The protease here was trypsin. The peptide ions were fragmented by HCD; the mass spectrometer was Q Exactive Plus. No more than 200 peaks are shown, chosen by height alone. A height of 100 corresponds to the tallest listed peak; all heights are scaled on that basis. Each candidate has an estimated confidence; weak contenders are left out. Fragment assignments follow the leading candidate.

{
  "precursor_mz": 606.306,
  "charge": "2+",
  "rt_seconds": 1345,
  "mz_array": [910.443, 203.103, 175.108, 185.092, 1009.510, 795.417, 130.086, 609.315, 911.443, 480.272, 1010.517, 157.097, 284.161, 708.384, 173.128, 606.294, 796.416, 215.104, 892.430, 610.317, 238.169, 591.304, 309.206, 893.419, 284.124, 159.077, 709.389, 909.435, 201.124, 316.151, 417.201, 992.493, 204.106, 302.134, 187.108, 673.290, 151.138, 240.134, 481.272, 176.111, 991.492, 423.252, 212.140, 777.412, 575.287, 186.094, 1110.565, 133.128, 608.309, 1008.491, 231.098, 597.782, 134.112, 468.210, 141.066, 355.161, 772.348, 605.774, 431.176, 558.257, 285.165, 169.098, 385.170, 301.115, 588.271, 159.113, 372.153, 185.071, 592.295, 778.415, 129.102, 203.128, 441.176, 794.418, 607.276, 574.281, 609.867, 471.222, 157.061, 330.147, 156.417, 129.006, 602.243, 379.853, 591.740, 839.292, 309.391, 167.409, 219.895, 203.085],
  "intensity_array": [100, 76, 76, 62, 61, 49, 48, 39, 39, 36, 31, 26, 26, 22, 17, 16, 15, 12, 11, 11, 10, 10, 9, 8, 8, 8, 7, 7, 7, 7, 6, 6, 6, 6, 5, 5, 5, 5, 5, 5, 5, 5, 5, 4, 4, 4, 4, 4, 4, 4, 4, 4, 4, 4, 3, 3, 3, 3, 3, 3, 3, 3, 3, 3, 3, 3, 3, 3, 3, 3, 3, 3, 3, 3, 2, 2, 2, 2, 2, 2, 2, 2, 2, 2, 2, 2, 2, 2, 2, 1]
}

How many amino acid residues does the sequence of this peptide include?
Length: 12 residues.

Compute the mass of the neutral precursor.
(m/z − 1.00728) × 2 = 1210.597 Da.

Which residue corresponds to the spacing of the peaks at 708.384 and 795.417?
The residue matching the gap of 87.033 is serine (S), residue mass 87.032.

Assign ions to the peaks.
151.138 is y1+ | 238.169 is y2+ | 309.206 is y3+ | 423.252 is y4+ | 480.272 is y5+ | 609.315 is y6+ | 708.384 is y7+ | 795.417 is y8+ | 910.443 is y9+ | 1009.510 is y10+ | 1110.565 is y11+ | 203.103 is b2+ | 417.201 is b4+ | 133.128 is y1-H2O+ | 134.112 is y1-NH3+ | 591.304 is y6-H2O+ | 777.412 is y8-H2O+ | 892.430 is y9-H2O+ | 893.419 is y9-NH3+ | 991.492 is y10-H2O+ | 992.493 is y10-NH3+ | 185.092 is b2-H2O+ | 284.161 is b3-H2O+ | 175.108 is a2+ | 141.066 is int(AS-H2O) | 159.077 is int(AS) | 159.113 is int(SV-CO) | 169.098 is int(SV-H2O) | 173.128 is int(TV-CO) | 187.108 is int(SV) | 201.124 is int(TV) | 215.104 is int(VD) | 284.124 is int(VDS-H2O) | 301.115 is int(EGN) | 302.134 is int(VDS) | 316.151 is int(TVD) | 372.153 is int(EGNA) | 431.176 is int(DSVE) | 176.111 is a2+ iso1 | 186.094 is b2-H2O+ iso1 | 204.106 is b2+ iso1 | 285.165 is b3-H2O+ iso1 | 481.272 is y5+ iso1 | 610.317 is y6+ iso1 | 709.389 is y7+ iso1 | 778.415 is y8-H2O+ iso1 | 796.416 is y8+ iso1 | 911.443 is y9+ iso1 | 1010.517 is y10+ iso1

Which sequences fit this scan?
{"TTVDSVEGNASK[Label:2H(4)]": "near certain, 99%"}

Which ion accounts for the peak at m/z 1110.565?
At m/z 1110.565: y11+, corresponding to the last 11 residues (TVDSVEGNASK), charge 1+.

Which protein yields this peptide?
Girdin (CCDC88A, Q3V6T2), residues 481 to 492.

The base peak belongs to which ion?
The signal at m/z 910.443 is annotated y9+: the last 9 residues (DSVEGNASK), charge 1+.